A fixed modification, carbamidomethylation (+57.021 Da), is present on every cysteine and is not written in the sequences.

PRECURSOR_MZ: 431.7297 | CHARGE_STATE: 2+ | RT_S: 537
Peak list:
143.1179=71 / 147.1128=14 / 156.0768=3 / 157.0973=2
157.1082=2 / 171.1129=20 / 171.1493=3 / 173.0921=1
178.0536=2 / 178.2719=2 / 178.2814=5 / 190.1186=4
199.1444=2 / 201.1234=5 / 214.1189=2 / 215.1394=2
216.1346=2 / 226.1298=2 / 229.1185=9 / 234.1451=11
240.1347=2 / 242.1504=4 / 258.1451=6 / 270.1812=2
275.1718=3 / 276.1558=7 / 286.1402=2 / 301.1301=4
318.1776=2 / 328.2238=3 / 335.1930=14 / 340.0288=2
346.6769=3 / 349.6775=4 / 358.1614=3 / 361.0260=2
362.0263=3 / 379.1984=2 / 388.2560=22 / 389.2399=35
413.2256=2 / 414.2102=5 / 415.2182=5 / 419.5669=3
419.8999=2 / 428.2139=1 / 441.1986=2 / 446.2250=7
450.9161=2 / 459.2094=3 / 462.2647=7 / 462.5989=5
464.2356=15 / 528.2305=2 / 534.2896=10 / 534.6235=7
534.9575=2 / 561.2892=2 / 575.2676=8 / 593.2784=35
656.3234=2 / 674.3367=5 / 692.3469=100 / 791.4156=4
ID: AVVEETSK
Posterior probability: 99%
Modified residues: none; Molecular formula: C36H63N9O15; Calculated monoisotopic mass: 861.4444 Da; Precursor mass error: +0.6 ppm; Backbone bonds with an ion: 7 of 7; Order taken from the database: none
Peaks accounted for: [(143.1179, "a2"), (147.1128, "y1"), (171.1129, "b2"), (171.1493, "int. VV-CO"), (199.1444, "int. VV"), (201.1234, "int. VE-CO"), (216.1346, "y2-H2O"), (229.1185, "int. VE"), (234.1451, "y2"), (270.1812, "b3"), (335.1930, "y3"), (346.6769, "y6++"), (358.1614, "int. VEE"), (446.2250, "y4-H2O"), (459.2094, "int. VEET"), (464.2356, "y4"), (575.2676, "y5-H2O"), (593.2784, "y5"), (674.3367, "y6-H2O"), (692.3469, "y6"), (791.4156, "y7")]

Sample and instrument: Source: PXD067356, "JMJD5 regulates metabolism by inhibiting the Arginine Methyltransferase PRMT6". The study's record names Homo sapiens and Mus musculus. Conditions of this sample: genotype: JMJD5 wild type. Proteolysis: trypsin. Instrument and fragmentation method: Orbitrap Fusion Lumos, HCD.